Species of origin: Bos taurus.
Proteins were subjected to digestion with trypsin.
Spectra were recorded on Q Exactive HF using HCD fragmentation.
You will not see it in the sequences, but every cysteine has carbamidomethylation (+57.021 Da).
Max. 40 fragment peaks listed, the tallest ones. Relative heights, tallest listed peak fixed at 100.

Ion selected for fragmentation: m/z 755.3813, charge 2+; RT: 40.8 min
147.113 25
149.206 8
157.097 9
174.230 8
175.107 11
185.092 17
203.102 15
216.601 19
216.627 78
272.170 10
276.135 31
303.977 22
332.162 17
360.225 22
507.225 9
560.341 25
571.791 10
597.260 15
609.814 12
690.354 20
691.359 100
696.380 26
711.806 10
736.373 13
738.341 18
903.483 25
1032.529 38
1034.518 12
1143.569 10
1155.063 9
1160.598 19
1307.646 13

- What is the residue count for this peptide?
  13 residues in total.

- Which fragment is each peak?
  147.113: y1
175.107: a2
185.092: b2-18
203.102: b2
332.162: b3-18
360.225: y3
560.341: y5
571.791: y10-18^2+
903.483: y8
1032.529: y9
1143.569: y10-17
1160.598: y10
1307.646: y11

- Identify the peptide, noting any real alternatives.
  TTFQENTQSINVK
Estimated confidence: 99%
Competing matches: none in contention

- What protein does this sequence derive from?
  Structural maintenance of chromosomes flexible hinge domain-containing protein 1 (SMCHD1, A0AAA9RTW0), residues 1205 to 1217.